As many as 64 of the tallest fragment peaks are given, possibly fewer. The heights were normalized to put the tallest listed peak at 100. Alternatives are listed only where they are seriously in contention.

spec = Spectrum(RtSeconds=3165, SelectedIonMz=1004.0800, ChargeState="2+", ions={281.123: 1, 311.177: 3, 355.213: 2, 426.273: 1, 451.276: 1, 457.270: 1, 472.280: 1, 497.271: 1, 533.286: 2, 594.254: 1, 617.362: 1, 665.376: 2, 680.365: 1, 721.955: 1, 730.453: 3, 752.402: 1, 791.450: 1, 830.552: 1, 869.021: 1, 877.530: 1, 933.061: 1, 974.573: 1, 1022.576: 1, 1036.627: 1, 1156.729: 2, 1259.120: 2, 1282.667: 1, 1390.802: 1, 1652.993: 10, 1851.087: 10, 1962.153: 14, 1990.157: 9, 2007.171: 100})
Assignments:
617.36  y5
665.38  b6
730.45  y6
752.40  b7
877.53  y16++
1390.80  b13
1652.99  y15
1851.09  y17
2007.17  prec
Ranked matches:
#1 (cam)-VPTPNVSVVDLVINVEKK (confidence 0.40)
#2 something else (confidence 0.60)

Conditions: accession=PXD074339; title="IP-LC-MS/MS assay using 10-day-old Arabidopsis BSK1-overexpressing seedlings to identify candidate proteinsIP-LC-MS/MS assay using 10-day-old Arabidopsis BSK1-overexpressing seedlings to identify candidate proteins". Source species: Arabidopsis thaliana. Conditions of this sample: material: seedlings; time: 10 days; extract: anti-GFP immunoprecipitation. The protease used was trypsin. Acquired on timsTOF Pro with CID.